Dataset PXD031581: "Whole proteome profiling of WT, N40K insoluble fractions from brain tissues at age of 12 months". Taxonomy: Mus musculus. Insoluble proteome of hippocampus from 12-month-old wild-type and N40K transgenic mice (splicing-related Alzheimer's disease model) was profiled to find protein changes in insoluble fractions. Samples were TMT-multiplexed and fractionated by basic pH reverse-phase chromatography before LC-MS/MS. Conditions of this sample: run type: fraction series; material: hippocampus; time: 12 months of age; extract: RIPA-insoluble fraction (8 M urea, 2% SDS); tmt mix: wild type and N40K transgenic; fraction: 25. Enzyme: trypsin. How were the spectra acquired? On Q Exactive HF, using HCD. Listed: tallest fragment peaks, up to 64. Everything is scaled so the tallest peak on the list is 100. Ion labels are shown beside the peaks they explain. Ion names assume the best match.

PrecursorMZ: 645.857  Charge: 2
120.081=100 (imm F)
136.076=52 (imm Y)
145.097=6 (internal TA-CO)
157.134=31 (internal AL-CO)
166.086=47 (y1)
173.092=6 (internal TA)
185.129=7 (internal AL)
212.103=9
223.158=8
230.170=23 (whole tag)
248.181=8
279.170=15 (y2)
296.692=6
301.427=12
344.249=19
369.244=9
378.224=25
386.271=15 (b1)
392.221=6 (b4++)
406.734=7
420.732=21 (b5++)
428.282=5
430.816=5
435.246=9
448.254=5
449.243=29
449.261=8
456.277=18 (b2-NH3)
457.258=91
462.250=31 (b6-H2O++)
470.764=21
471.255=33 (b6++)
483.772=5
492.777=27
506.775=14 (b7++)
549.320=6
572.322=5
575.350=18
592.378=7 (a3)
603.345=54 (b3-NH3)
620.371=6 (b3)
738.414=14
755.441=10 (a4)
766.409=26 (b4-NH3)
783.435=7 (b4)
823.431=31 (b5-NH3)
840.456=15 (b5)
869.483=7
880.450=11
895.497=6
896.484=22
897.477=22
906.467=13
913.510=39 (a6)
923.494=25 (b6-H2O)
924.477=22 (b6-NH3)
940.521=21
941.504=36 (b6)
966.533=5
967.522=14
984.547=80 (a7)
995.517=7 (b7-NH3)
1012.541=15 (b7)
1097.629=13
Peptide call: [TMT6plex]-RSFYGTALF
Conf.: 99%
Mods: a TMT 6/10/11-plex tag on the N-terminus
Monoisotopic mass: 1289.6971 Da
Source protein: Fatty acid synthase (Fasn, P19096)
Position in protein: 1387-1395
Cleavage: one end was not made by the enzyme
Stretches of unproven order: S2-F3